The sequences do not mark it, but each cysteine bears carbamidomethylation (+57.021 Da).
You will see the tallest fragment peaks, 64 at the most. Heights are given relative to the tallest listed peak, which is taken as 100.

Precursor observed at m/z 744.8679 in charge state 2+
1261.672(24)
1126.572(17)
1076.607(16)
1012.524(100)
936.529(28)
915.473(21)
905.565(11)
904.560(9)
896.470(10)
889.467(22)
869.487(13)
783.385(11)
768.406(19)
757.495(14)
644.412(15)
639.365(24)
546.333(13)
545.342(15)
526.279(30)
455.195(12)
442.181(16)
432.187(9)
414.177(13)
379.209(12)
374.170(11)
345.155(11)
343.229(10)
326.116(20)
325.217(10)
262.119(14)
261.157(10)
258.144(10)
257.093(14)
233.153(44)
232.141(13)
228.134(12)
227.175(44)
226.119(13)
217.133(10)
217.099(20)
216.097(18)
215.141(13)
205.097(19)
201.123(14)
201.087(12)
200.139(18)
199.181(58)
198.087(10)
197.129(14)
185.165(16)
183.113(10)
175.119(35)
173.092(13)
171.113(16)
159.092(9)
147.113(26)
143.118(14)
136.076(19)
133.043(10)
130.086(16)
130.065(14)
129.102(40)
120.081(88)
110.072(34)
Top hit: FGGTNPFEIFFGR
Probability correct: 99%
Alternatives: nothing close
PTMs: none
Elemental formula: C72H97N17O18
Precursor mass error: +1.0 ppm
Share of listed intensity explained: 35%
Backbone bonds with an ion: 11 of 12
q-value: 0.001
Taxon: Taeniopygia guttata
Termini: one end was not made by the enzyme
Explained peaks: 120.081 (imm(F)) | 175.119 (y1) | 198.087 (internal GGT-H2O) | 205.097 (b2) | 216.097 (internal GGT) | 232.141 (y2) | 262.119 (b3) | 345.155 (b4-H2O) | 374.170 (internal PFE) | 379.209 (y3) | 526.279 (y4) | 639.365 (y5) | 768.406 (y6) | 915.473 (y7) | 1012.524 (y8) | 1126.572 (y9)

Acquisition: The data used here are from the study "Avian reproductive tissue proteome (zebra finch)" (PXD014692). Organism: Taeniopygia guttata. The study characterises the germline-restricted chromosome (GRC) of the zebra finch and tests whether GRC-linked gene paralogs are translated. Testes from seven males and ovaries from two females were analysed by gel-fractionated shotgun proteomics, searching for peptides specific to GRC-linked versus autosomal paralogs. Experimental condition: run type: fraction series; extract: RIPA buffer protein extract, SDS-PAGE in-gel tryptic digest. Digest: trypsin. Note that the data were acquired on Q Exactive with HCD fragmentation.